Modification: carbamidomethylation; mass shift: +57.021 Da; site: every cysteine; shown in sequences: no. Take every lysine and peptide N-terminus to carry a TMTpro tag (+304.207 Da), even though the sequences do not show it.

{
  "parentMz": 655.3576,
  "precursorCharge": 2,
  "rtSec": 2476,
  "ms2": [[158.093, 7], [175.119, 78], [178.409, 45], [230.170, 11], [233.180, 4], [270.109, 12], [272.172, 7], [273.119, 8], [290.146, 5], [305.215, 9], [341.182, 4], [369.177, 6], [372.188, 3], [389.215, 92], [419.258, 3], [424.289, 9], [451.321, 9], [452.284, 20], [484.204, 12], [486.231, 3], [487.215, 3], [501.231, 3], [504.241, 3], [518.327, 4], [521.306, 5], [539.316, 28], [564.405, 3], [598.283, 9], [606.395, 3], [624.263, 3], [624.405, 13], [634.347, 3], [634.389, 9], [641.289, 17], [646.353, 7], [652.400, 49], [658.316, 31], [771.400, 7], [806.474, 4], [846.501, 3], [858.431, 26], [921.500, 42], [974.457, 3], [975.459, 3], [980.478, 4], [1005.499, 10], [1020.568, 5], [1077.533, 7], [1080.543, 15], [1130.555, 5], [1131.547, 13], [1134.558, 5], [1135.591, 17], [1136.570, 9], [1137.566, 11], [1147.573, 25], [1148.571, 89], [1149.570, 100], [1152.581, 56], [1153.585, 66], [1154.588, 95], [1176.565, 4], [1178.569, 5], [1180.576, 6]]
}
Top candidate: FSLPGDVDR, probability 0.99
Elemental formula: C52[13C]7H93N13[15N]2O18 | Theoretical neutral mass: 1308.6999 Da | Precursor mass error: +0.6 ppm | Intensity explained: 45% | Bond coverage: 7 of 8 | Measured neutral mass: 1308.701 Da
Peak assignments: 158.093 = y(1)-NH3; 175.119 = y(1); 270.109 = int(PGD); 273.119 = y(2)-NH3; 290.146 = y(2); 305.215 = tag ion; 369.177 = int(PGDV); 372.188 = y(3)-NH3; 389.215 = y(3); 424.289 = a(1); 452.284 = b(1); 484.204 = int(PGDVD); 486.231 = y(4)-H2O; 487.215 = y(4)-NH3; 504.241 = y(4); 521.306 = b(2)-H2O; 539.316 = b(2); 624.405 = a(3); 634.389 = b(3)-H2O; 641.289 = y(6)-NH3; 646.353 = precursor-H2O(2+); 652.400 = b(3); 658.316 = y(6); 771.400 = y(7); 806.474 = b(5); 858.431 = y(8); 921.500 = b(6); 1020.568 = b(7); 1135.591 = b(8)

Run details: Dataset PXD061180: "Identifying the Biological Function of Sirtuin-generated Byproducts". The sample originates from Homo sapiens. Sample conditions: strain: HCT116; material: cell lysate; extract: soluble fraction after 48-58 °C heat gradient; multiplexed treatments: water control, O-acetyl-ADP-ribose, ADP-ribose, nicotinamide, NAD, AMP (1 mM each). For digestion, trypsin was used. The instrument in this experiment was Orbitrap Fusion Lumos; ions were fragmented by HCD.